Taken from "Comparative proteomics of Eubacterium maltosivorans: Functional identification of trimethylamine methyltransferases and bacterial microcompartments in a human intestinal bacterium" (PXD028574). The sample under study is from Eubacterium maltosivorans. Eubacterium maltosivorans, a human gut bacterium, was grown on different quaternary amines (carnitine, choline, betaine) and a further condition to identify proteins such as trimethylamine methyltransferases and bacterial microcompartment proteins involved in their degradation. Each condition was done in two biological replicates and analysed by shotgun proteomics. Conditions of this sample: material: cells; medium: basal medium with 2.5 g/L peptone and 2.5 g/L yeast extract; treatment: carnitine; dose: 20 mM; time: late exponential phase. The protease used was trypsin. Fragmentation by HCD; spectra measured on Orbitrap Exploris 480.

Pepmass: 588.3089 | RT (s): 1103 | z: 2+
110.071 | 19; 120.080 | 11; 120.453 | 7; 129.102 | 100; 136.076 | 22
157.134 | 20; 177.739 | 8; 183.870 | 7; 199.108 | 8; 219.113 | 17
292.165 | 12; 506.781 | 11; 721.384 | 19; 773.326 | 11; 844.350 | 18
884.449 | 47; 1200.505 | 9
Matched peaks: immonium F at 120.080 | y1-H2O at 129.102 | immonium Y at 136.076 | b2 at 292.165 | y8²⁺ at 506.781 | y6 at 721.384 | y7 at 884.449
Best hit: YKYGLFEQK
Conf.: high, 90%
Formula: C57H82N12O15; Matched intensity: 64%; Cleavages seen: 3 of 8; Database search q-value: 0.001; Protein match: Alpha-1,4 glucan phosphorylase (CPZ25_008415, A0A4P9C7E7); Residues: 152-160; Organism: Eubacterium maltosivorans; Neutral mass: 1174.603 Da; Order not fixed by the main ion series: G4-K9